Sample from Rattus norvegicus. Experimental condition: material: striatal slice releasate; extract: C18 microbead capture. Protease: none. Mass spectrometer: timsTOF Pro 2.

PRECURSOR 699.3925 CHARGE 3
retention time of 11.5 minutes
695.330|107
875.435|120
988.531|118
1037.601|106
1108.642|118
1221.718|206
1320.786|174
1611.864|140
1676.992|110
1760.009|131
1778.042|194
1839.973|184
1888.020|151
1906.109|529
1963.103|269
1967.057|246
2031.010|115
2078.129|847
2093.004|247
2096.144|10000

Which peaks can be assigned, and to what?
875.435 = y8; 988.531 = y9; 1611.864 = y15; 1839.973 = y17; 1037.601 = b9; 1108.642 = b10; 1221.718 = b11; 1320.786 = b12; 1676.992 = b15; 1778.042 = b16; 1906.109 = b17; 1963.103 = b18; 1760.009 = b16-H2O; 2096.144 = precursor

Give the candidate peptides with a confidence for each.
KKVEKVTSHAIVKEVTQGD (0.99)

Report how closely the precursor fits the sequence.
-3.8 ppm, based on a calculated m/z of 699.3952.